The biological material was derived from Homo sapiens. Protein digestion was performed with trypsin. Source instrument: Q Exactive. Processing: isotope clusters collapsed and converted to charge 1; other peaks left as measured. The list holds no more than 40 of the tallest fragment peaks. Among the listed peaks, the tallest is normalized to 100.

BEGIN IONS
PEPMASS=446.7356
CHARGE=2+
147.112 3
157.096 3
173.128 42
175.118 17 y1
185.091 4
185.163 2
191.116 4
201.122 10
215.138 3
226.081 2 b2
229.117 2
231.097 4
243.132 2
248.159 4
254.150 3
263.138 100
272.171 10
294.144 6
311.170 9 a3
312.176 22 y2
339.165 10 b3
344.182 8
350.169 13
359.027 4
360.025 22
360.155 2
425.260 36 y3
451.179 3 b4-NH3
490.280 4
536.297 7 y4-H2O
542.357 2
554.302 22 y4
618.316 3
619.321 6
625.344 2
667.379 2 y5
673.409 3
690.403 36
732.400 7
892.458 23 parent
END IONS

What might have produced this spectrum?
#1 [Gln->pyro-Glu]-QNLEIHR (0.99)

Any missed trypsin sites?
Missed sites: 0.

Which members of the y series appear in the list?
y1, y2, y3, y4 and y5.

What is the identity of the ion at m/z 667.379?
m/z 667.379 is due to y5, that is, the last 5 residues (LEIHR), charge 1+.